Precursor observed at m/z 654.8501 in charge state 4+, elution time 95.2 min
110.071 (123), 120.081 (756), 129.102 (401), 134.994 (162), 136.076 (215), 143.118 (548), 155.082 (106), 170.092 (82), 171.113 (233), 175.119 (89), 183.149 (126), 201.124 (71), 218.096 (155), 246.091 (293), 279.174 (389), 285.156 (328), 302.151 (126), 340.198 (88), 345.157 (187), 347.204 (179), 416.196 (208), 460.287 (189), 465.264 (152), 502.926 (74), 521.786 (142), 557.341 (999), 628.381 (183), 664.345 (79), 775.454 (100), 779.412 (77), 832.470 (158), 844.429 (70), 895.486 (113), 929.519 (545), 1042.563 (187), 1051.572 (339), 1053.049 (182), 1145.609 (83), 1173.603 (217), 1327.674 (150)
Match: AVNMVPFPRLHFFMPGFAPLTAR [99%]
Modifications: none
Theoretical neutral mass: 2615.3657 Da
Intensity explained: 76%
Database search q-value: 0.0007
Protein match: Tubulin beta-3 chain (TUBB3, Q13509)
Residues: 254-276
Protein's organism: Homo sapiens
Neutral mass: 2615.371 Da
Order not shown by the fragments: A1-V2, P6-M14, T21-A22
Interpreted peaks:
110.071 123 Imm-H
120.081 756 Imm-F
129.102 401 ?
134.994 162 ?
136.076 215 ?
143.118 548 a2
155.082 106 PG internal
170.092 82 ?
171.113 233 b2
175.119 89 y1
183.149 126 ?
201.124 71 ?
218.096 155 NM-28 internal
246.091 293 NM internal
279.174 389 y5(2+)
285.156 328 b3
302.151 126 PGF internal
340.198 88 ?
345.157 187 VNM internal
347.204 179 y3
416.196 208 b4
460.287 189 y4
465.264 152 y9(2+)
502.926 74 ?
521.786 142 y10-18(2+)
557.341 999 y5
628.381 183 y6
664.345 79 ?
775.454 100 y7
779.412 77 ?
832.470 158 y8
844.429 70 b14(2+)
895.486 113 ?
929.519 545 y9
1042.563 187 y10-18
1051.572 339 y18(2+)
1053.049 182 ?
1145.609 83 ?
1173.603 217 ?
1327.674 150 ?

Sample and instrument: Organisms in this study: Escherichia coli and Homo sapiens. Experimental condition: strain: A549; material: cells. A protease was not used on the sample before the peptides were measured. The instrument in this experiment was Orbitrap Exploris 480; ions were fragmented by HCD.